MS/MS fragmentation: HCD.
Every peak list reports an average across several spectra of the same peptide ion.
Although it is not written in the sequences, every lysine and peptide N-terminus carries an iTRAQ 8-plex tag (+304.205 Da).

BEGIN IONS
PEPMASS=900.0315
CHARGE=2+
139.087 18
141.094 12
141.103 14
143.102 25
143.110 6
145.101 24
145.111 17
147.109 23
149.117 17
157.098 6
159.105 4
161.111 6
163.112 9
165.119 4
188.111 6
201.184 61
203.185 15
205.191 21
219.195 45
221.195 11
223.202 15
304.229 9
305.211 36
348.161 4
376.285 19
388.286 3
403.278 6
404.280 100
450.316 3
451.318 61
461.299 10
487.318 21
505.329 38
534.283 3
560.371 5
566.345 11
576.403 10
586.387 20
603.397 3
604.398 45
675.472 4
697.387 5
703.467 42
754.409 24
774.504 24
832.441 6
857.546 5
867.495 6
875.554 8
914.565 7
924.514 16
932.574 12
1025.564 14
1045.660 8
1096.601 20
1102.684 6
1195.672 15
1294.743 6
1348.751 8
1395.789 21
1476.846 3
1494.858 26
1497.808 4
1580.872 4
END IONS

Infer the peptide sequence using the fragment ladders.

Since the precursor at m/z 900.0315 has charge 2+, its neutral mass is 1798.048 Da.

In the y series, reading runs from the C-terminus and begins at water plus a proton (19.018):
y1 451.318: +432.300 = K(+304.21)
y2 566.345: +115.027 = D
y3 697.387: +131.042 = M
y4 754.409: +57.022 = G
y5 867.495: +113.086 = L/I
y6 924.514: +57.019 = G
y7 1025.564: +101.050 = T
y8 1096.601: +71.037 = A
y9 1195.672: +99.071 = V
y10 1294.743: +99.071 = V
y11 1395.789: +101.046 = T
From the final y ion to the whole peptide (MH+): 403.27 = V with the terminal +304.21

b-ion ladder, read starting at the N-terminus, from a single proton (1.007):
b1 404.280: +403.273 = V with the terminal +304.21
b2 505.329: +101.049 = T
b3 604.398: +99.069 = V
b4 703.467: +99.069 = V
b5 774.504: +71.037 = A
b6 875.554: +101.050 = T
b7 932.574: +57.020 = G
b8 1045.660: +113.086 = L/I
b9 1102.684: +57.024 = G
b11 1348.751: +246.067 = possibly D + M
Step from the last b ion to MH+ less water: 432.29 = K(+304.21)

The peptide VTVVATGIGMDK is the match, with a theoretical mass of 1798.048 Da. Note that the steps do not separate L from I.

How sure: 0.99
Peak annotations: y1 +K 451.318; y2 +D 566.345; y3 +M 697.387; y4 +G 754.409; y5 +I 867.495; y6 +G 924.514; y7 +T 1025.564; y8 +A 1096.601; y9 +V 1195.672; y10 +V 1294.743; y11 +T 1395.789; b1 +V 404.280; b2 +T 505.329; b3 +V 604.398; b4 +V 703.467; b5 +A 774.504; b6 +T 875.554; b7 +G 932.574; b8 +I 1045.660; b9 +G 1102.684; b11 +MD 1348.751; b2-18 487.318; b3-18 586.387; b6-18 857.546; b7-18 914.565; a1 376.285; a3 576.403; a4 675.472; tag ion 305.211